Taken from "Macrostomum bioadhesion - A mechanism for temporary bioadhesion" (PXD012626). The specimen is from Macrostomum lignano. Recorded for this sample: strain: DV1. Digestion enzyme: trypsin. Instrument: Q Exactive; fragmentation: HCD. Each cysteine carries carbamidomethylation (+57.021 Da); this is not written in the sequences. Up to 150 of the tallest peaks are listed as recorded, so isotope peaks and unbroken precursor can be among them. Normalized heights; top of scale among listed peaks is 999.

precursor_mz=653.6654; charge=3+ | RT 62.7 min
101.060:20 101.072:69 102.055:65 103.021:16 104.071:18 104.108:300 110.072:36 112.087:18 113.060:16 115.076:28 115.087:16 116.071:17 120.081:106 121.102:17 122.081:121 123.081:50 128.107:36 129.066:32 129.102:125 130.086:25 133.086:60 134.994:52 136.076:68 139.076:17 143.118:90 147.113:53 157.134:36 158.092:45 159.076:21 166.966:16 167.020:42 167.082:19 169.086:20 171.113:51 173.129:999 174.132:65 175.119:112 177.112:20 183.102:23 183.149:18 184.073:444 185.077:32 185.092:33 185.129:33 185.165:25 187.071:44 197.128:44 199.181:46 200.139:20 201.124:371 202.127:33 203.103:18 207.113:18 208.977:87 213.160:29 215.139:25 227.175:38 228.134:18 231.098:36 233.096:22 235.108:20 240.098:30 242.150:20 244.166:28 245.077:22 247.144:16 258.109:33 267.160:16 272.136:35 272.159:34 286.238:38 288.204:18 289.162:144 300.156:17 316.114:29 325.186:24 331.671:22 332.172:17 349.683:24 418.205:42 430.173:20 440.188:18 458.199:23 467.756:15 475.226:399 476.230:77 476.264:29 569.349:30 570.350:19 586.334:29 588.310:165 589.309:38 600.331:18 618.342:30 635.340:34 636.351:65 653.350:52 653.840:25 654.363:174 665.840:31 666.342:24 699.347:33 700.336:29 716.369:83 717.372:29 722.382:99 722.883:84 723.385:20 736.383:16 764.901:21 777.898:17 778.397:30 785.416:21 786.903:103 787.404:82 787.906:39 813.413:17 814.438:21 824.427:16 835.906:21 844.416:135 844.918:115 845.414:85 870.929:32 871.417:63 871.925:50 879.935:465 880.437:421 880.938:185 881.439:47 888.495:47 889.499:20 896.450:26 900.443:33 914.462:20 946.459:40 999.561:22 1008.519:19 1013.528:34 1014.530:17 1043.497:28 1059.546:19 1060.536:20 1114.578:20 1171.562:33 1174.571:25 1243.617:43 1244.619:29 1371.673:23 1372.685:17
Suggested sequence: SLADEIRDLTEQLGEGGR (confidence 99%)
PTMs: none | Formula: C80H135N25O32 | Calculated mass: 1957.9705 Da | Error: +2.0 ppm | Explained intensity: 64% | Backbone bonds with an ion: 15 of 17
Interpreted peaks: 101.072 Imm-Q; 102.055 Imm-E; 112.087 Imm-R-NH3; 143.118 int LG-CO; 157.134 int LA-CO; 158.092 y(1)-NH3; 159.076 int AD-CO; 171.113 int LG; 173.129 a(2); 174.132 a(2) M+1; 175.119 y(1); 185.129 int LA; 187.071 int AD; 197.128 int LT-H2O; 201.124 b(2); 202.127 b(2) M+1; 203.103 int TE-CO; 215.139 int LT; 231.098 int TE; 240.098 int EQ-H2O; 242.150 int QL; 244.166 a(3); 245.077 int DE; 258.109 int EQ; 272.136 y(3)-NH3; 272.159 b(3); 289.162 y(3); 300.156 int LAD; 316.114 int ADE; 349.683 y(7)-H2O^2+; 418.205 y(4); 458.199 y(5)-NH3; 475.226 y(5); 476.230 y(5) M+1; 588.310 y(6); 589.309 y(6) M+1; 665.840 y(12)^2+; 666.342 y(12)^2+ M+1; 699.347 y(7)-NH3; 716.369 y(7); 717.372 y(7) M+1; 722.382 y(13)^2+; 722.883 y(13)^2+ M+1; 723.385 y(13)^2+ M+2; 777.898 y(14)-H2O^2+; 778.397 y(14)-NH3^2+; 785.416 b(7); 786.903 y(14)^2+; 787.404 y(14)^2+ M+1; 787.906 y(14)^2+ M+2; 844.416 y(15)^2+; 844.918 y(15)^2+ M+1; 845.414 y(15)^2+ M+2; 870.929 y(16)-H2O^2+; 871.417 y(16)-NH3^2+; 871.925 y(16)-NH3^2+ M+1; 879.935 y(16)^2+; 880.437 y(16)^2+ M+1; 880.938 y(16)^2+ M+2; 881.439 y(16)^2+ M+3; 900.443 b(8); 946.459 y(9); 1013.528 b(9); 1014.530 b(9) M+1; 1059.546 y(10); 1114.578 b(10); 1174.571 y(11); 1243.617 b(11); 1244.619 b(11) M+1; 1371.673 b(12); 1372.685 b(12) M+1